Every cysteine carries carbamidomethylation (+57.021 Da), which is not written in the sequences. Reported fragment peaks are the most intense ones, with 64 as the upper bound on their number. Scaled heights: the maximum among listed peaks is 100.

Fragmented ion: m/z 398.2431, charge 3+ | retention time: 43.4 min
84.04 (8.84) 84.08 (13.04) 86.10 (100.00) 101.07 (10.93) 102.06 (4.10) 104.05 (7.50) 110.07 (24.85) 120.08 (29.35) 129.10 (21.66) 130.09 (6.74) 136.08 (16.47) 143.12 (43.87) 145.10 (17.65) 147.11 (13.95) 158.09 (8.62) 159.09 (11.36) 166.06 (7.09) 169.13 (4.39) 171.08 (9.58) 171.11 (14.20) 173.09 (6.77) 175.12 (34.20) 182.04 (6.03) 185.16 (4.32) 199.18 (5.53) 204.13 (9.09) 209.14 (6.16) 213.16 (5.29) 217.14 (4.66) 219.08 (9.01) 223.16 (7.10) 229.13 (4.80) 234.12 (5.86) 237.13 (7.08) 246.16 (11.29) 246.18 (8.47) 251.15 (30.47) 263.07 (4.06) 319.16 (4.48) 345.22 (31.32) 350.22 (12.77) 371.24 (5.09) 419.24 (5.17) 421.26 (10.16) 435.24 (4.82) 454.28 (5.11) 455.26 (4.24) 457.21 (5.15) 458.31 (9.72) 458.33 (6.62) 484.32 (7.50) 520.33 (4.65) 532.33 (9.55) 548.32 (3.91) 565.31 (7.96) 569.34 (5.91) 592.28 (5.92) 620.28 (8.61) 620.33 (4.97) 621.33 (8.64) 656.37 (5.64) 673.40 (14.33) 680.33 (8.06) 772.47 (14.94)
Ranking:
1) AVLHVSQIVAR [99%]
Precursor error: -1.1 ppm; Explained intensity: 57%; Cleavages seen: 8 of 10; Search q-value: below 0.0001; From protein: Dicarbonyl/L-xylulose reductase (A0A8C4HM25); Location: 103-113; Taxon: Dicentrarchus labrax
Explained peaks: immonium Q-NH3 at 84.04, immonium L/I at 86.10, immonium Q at 101.07, immonium H at 110.07, a2 at 143.12, y1-NH3 at 158.09, b2 at 171.11, y1 at 175.12, int(VL-CO) at 185.16, int(HV-CO) at 209.14, int(VL) at 213.16, int(LH-CO) at 223.16, y2-NH3 at 229.13, int(HV) at 237.13, y2 at 246.16, int(LH) at 251.15, y3 at 345.22, int(VLH) at 350.22, b4 at 421.26, y8++ at 455.26, y4 at 458.31, b5 at 520.33, y5-NH3 at 569.34, y6-NH3 at 656.37, y6 at 673.40, y7 at 772.47

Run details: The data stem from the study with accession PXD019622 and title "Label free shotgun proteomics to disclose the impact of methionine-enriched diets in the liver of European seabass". The sample was prepared from Dicentrarchus labrax. Recorded for this sample: material: liver; time: 85 days of feeding. Protease for the digest: trypsin. MS instrument: Q Exactive.